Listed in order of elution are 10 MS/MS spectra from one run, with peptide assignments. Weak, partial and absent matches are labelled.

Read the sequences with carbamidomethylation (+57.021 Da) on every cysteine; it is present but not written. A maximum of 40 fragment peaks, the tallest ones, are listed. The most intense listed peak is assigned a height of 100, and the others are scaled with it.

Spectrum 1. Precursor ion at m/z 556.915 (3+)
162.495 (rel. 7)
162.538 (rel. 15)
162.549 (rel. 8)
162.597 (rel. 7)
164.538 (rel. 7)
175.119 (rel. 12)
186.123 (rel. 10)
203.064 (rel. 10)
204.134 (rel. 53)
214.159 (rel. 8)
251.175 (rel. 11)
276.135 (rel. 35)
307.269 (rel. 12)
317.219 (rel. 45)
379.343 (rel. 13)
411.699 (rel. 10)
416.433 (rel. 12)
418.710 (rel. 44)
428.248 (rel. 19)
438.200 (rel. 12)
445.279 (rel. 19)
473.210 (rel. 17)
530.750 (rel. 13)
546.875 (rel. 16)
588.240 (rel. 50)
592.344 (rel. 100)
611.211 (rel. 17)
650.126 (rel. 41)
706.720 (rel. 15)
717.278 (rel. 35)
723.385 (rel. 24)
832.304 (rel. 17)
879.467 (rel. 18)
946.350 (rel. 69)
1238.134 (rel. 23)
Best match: SDRNN[+0.9840]EDNMFQIGK
Confidence: 0.90
Not ruled out: SDRN[+0.9840]NEDNMFQIGK [0.10]
Same sequence; the site is what is uncertain.
PTMs: deamidation on N5 | Share of listed intensity explained: 61% | Bonds covered: 10 of 13
Marked peaks, assuming the first: 186.12 = y(2)-H2O, 203.06 = b(2), 204.13 = y(2), 276.14 = FQ internal, 317.22 = y(3), 428.25 = y(4)-NH3, 445.28 = y(4), 473.21 = b(4), 588.24 = b(5), 592.34 = y(5), 717.28 = b(6), 723.39 = y(6), 832.30 = b(7), 946.35 = b(8)

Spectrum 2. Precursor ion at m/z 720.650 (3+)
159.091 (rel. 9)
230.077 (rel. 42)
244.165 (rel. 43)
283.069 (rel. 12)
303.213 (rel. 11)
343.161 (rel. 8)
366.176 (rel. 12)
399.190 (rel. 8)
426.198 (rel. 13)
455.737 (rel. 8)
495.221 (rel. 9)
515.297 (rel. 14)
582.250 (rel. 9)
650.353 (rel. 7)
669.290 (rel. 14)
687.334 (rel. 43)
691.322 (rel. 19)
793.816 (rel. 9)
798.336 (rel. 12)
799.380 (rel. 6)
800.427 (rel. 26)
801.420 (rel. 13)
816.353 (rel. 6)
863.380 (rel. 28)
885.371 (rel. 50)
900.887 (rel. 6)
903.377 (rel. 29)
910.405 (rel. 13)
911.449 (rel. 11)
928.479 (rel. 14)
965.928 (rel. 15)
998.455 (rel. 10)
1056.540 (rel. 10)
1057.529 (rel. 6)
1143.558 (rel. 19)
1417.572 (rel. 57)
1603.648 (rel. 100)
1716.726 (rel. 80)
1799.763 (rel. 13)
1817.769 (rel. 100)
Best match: DNLTLWTSDTQGDGEEQTK, carrying a sodium ion in place of a proton (+21.982 Da) at an undetermined site
Confidence: 0.40
Marked peaks: 159.09 = Imm-W, 230.08 = b(2), 343.16 = b(3), 426.20 = b(4)-H2O, 691.32 = y(6), 793.82 = y(14)-NH3²⁺, 885.37 = y(8), 900.89 = y(16)-NH3²⁺, 965.93 = y(17)²⁺, 1417.57 = y(13), 1603.65 = y(14), 1716.73 = y(15), 1799.76 = y(16)-H2O, 1817.77 = y(16)

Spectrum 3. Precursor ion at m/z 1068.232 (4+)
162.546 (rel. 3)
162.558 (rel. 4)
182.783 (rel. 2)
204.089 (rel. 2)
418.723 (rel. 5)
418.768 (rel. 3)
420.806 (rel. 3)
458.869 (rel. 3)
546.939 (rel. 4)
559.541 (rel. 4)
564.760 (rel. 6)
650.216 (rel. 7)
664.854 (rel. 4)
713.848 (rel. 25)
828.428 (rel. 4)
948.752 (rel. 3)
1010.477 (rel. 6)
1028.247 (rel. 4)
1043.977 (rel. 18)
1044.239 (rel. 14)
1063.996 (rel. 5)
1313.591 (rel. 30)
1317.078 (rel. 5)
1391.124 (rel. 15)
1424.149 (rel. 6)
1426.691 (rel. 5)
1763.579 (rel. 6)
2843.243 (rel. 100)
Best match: RRLS[+79.9663]DSSFVANLPNGYM[+15.9949]MDLQ[+0.9840]RPSSSSSSSSPASPATER
Confidence: 0.40
Not ruled out: RRLS[+79.9663]DSSFVANLPN[+0.9840]GYM[+15.9949]MDLQRPSSSSSSSSPASPATER [0.15]
Marked peaks, assuming the first: 564.76 = b(9)²⁺, 664.85 = b(12)-H3PO4²⁺, 713.85 = b(12)²⁺, 828.43 = y(8), 948.75 = y(27)³⁺, 1010.48 = y(20)²⁺, 1064.00 = precursor-NH3⁴⁺, 1313.59 = b(11), 1317.08 = y(25)²⁺, 1426.69 = b(12)

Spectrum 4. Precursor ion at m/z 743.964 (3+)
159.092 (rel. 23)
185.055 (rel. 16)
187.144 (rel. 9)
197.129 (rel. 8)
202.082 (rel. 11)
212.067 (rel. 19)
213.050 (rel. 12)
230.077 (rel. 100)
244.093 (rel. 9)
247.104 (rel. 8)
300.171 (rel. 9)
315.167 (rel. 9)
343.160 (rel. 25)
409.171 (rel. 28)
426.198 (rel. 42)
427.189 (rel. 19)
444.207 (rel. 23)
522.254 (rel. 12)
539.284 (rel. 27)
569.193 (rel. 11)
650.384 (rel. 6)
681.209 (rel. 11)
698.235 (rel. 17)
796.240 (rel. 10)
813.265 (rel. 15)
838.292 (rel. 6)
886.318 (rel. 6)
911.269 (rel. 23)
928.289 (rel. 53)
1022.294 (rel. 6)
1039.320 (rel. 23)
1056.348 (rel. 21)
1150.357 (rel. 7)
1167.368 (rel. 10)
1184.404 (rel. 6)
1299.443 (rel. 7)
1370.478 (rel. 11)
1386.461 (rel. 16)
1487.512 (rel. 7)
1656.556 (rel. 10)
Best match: DNLTLWTSDQQDDEGGEGNN plus a sodium ion in place of a proton (+21.982 Da), site not determined
Confidence: 0.90
Marked peaks: 159.09 = Imm-W, 202.08 = a(2), 212.07 = b(2)-H2O, 213.05 = b(2)-NH3, 230.08 = b(2), 244.09 = DQ internal, 247.10 = y(2), 300.17 = LW internal, 315.17 = a(3), 343.16 = b(3), 426.20 = b(4)-H2O, 444.21 = b(4), 539.28 = b(5)-H2O, 569.19 = y(6), 681.21 = y(7)-NH3, 698.24 = y(7), 796.24 = y(8)-NH3, 813.27 = y(8), 911.27 = y(9)-NH3, 928.29 = y(9), 1039.32 = y(10)-NH3, 1056.35 = y(10), 1167.37 = y(11)-NH3, 1184.40 = y(11), 1299.44 = y(12), 1386.46 = y(13), 1487.51 = y(14), 1656.56 = y(15)-NH3

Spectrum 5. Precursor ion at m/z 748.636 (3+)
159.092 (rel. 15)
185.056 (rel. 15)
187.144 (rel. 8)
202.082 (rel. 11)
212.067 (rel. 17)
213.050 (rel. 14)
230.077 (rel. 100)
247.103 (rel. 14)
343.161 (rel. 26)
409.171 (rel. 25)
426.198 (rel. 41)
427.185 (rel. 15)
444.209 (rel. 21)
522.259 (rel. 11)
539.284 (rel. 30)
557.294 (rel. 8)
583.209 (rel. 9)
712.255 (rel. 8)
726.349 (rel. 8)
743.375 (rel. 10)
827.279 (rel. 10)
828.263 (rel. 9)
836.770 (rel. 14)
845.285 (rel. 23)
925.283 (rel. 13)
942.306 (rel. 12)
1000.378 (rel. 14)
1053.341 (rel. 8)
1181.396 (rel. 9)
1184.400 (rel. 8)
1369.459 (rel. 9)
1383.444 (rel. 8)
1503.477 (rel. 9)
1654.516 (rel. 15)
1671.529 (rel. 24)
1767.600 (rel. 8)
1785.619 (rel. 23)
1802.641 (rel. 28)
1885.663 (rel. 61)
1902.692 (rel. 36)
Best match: DNLTLWTSDQQDDEGGEANN plus a sodium ion in place of a proton (+21.982 Da), site not determined
Confidence: 0.90
Marked peaks: 159.09 = Imm-W, 202.08 = a(2), 212.07 = b(2)-H2O, 213.05 = b(2)-NH3, 230.08 = b(2), 247.10 = y(2), 343.16 = b(3), 426.20 = b(4)-H2O, 427.19 = b(4)-NH3, 444.21 = b(4), 539.28 = b(5)-H2O, 557.29 = b(5), 583.21 = y(6), 712.26 = y(7), 726.35 = b(6)-NH3, 743.38 = b(6), 827.28 = y(8), 925.28 = y(9)-NH3, 942.31 = y(9), 1053.34 = y(10)-NH3, 1181.40 = y(11)-NH3, 1383.44 = y(13)-NH3

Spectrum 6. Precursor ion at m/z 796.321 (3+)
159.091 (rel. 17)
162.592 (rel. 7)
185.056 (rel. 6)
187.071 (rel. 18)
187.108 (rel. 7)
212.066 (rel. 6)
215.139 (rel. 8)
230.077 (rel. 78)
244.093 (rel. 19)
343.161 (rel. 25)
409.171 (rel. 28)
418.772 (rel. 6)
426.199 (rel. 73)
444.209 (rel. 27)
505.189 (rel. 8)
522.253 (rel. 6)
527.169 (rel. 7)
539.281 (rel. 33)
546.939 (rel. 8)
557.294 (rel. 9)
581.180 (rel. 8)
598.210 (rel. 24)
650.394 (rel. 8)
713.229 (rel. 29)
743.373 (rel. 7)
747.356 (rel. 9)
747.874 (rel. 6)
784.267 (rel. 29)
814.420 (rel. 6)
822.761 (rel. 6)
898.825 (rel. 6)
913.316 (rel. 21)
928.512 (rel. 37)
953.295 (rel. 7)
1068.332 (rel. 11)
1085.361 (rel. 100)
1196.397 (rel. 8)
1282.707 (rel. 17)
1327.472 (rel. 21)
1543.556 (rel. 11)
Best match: DNLTLWTSENQGDEADAGEGEN + a sodium ion in place of a proton (+21.982 Da) (site open)
Confidence: 0.90
Marked peaks: 159.09 = Imm-W, 187.07 = AD internal, 212.07 = b(2)-H2O, 215.14 = LT internal, 230.08 = b(2), 244.09 = EN internal, 343.16 = b(3), 426.20 = b(4)-H2O, 444.21 = b(4), 527.17 = y(5), 539.28 = b(5)-H2O, 557.29 = b(5), 581.18 = y(6)-NH3, 598.21 = y(6), 713.23 = y(7), 743.37 = b(6), 784.27 = y(8), 913.32 = y(9), 1068.33 = y(11)-NH3, 1085.36 = y(11), 1196.40 = y(12)-NH3, 1327.47 = y(13), 1543.56 = y(15)

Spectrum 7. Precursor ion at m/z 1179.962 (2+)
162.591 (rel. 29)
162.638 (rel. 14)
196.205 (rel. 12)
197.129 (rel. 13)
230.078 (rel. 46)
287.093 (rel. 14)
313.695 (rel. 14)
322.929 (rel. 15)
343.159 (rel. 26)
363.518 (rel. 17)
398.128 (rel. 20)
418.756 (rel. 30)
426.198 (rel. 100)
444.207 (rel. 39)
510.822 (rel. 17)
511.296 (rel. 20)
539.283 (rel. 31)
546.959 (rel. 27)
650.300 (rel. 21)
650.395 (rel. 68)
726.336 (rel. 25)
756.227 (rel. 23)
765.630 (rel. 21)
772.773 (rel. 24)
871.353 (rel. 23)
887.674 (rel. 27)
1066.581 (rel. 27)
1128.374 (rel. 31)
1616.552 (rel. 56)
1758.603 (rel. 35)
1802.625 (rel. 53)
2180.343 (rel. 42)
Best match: DNLTLWTSDNAADEGEGGDGGEN with a sodium ion in place of a proton (+21.982 Da); the site is not settled
Confidence: 0.40
Marked peaks: 230.08 = b(2), 343.16 = b(3), 398.13 = y(4), 426.20 = b(4)-H2O, 444.21 = b(4), 539.28 = b(5)-H2O, 726.34 = b(6)-NH3, 756.23 = y(8), 1128.37 = y(12), 1616.55 = y(17), 1802.63 = y(18)

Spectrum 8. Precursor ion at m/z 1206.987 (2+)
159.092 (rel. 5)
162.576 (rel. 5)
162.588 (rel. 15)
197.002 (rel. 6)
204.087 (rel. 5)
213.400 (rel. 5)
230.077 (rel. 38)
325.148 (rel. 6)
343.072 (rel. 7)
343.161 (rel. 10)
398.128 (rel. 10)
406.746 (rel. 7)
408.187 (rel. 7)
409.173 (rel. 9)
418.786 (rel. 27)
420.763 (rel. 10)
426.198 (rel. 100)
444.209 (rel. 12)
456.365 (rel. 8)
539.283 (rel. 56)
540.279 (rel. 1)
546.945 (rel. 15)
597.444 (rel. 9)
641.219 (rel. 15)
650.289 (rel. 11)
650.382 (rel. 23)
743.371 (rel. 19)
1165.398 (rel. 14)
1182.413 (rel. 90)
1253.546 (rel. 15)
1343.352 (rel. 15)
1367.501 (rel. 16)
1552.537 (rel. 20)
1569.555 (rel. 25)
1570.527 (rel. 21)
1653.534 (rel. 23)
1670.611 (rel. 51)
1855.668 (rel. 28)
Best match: DNLTLWTSDNAPDEAEAGDGGEN with a sodium ion in place of a proton (+21.982 Da) (unlocalised)
Confidence: 0.40
Marked peaks: 159.09 = Imm-W, 230.08 = b(2), 325.15 = b(3)-H2O, 343.16 = b(3), 398.13 = y(4), 426.20 = b(4)-H2O, 444.21 = b(4), 539.28 = b(5)-H2O, 641.22 = y(7), 743.37 = b(6), 1165.40 = y(12)-NH3, 1182.41 = y(12), 1367.50 = y(14), 1552.54 = y(16)-NH3, 1569.56 = y(16), 1670.61 = y(17)

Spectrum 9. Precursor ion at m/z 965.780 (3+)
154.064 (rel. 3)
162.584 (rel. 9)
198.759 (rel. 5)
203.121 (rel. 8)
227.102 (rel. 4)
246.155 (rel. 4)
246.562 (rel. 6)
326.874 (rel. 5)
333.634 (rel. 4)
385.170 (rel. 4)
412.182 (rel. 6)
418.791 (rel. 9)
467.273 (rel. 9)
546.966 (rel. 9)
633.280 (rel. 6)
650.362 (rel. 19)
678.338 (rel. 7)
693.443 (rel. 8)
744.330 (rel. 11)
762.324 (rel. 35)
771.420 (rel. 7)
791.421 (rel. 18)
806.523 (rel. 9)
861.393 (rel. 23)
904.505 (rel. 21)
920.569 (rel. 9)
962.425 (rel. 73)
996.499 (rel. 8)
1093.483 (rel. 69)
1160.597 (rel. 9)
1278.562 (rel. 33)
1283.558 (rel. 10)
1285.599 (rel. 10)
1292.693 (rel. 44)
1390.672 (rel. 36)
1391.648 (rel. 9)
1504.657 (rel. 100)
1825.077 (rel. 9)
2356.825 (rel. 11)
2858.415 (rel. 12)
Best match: RGIS[+79.9663]ALLLNQEDPEGQMTVEEEEAR selected as M+1
Confidence: 0.99
PTMs: phosphorylation on S4 | Share of listed intensity explained: 74% | Bonds covered: 11 of 24
Marked peaks: 227.10 = PE internal, 246.16 = y(2), 412.18 = PEGQ internal, 467.27 = b(5)-H3PO4, 633.28 = y(5), 678.34 = b(6), 693.44 = b(7)-H3PO4, 762.32 = y(6), 791.42 = b(7), 806.52 = b(8)-H3PO4, 861.39 = y(7), 904.51 = b(8), 920.57 = b(9)-H3PO4, 962.43 = y(8), 1093.48 = y(9), 1278.56 = y(11), 1292.69 = b(12)-H3PO4, 1390.67 = b(12), 1504.66 = y(13)

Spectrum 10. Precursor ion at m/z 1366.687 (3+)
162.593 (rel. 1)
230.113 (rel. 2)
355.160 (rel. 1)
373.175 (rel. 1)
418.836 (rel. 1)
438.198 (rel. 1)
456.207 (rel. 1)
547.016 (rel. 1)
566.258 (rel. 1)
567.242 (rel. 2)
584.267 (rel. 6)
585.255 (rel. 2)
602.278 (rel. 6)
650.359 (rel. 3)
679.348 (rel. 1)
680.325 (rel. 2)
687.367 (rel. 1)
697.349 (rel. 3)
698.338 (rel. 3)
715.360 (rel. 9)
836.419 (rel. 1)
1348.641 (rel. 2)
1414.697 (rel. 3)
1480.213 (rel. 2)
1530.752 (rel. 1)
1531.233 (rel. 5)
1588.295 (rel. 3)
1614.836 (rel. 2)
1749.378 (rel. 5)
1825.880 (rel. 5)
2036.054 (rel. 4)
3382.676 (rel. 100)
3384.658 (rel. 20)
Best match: N[+0.9840]GSITQIPILTMPNDDITHPIPDLTGYITEGQVYVDR
Confidence: 0.85
PTMs: deamidation on N1 | Share of listed intensity explained: 25% | Bonds covered: 9 of 36
Marked peaks: 355.16 = b(4)-H2O, 373.18 = b(4), 456.21 = b(5)-H2O, 584.27 = b(6)-H2O, 585.26 = b(6)-NH3, 602.28 = b(6), 687.37 = a(7), 697.35 = b(7)-H2O, 698.34 = b(7)-NH3, 715.36 = b(7), 836.42 = y(7), 1414.70 = y(25)²⁺, 1480.21 = y(26)²⁺, 1530.75 = y(27)²⁺, 1825.88 = y(16), 2036.05 = y(18)

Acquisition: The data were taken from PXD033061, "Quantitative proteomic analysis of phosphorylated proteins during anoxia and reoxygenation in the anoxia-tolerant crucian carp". Sample species: Carassius carassius. Conditions of this sample: material: brain; extract: phosphopeptides (TiO2 enrichment). Peptides were produced with trypsin as the protease. The data come from Q Exactive.